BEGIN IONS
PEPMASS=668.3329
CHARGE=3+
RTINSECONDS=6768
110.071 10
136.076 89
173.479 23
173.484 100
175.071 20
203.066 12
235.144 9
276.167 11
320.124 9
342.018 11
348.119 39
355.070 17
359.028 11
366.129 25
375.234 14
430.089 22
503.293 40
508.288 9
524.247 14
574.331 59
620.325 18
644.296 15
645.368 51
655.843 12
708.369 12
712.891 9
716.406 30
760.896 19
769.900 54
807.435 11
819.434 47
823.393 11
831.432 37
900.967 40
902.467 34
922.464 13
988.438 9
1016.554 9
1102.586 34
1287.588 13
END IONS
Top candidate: DSYVDLAHSLADAAAQVTR
Certainty: 0.99
Modifications: none | Elemental formula: C85H135N25O31 | Precursor mass error: +0.6 ppm | Bond coverage: 15 of 18 | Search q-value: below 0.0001 | Protein's organism: Chlamydomonas reinhardtii | Residues the ladder does not order: D1-S2, D5-L6, T18-R19
Annotation:
ion	m/z
imm H	110.071
imm Y	136.076
a2	175.071
b2	203.066
y2	276.167
b3-18	348.119
b3	366.129
y3	375.234
y4	503.293
y5	574.331
y12^2	620.325
b12^2	644.296
y6	645.368
y13^2	655.843
y7	716.406
y15-18^2	760.896
y15^2	769.900
y16^2	819.434
y8	831.432
y17^2	900.967
y9	902.467
b9	988.438
y11	1102.586
b12	1287.588

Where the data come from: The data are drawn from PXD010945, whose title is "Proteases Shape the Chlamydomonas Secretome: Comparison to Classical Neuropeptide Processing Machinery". The sample was prepared from Chlamydomonas reinhardtii. Recorded for this sample: material: soluble secretome of mating gametes; extract: SDS-PAGE gel slice, tryptic digest. Protease: trypsin. Acquired on Orbitrap Fusion with HCD.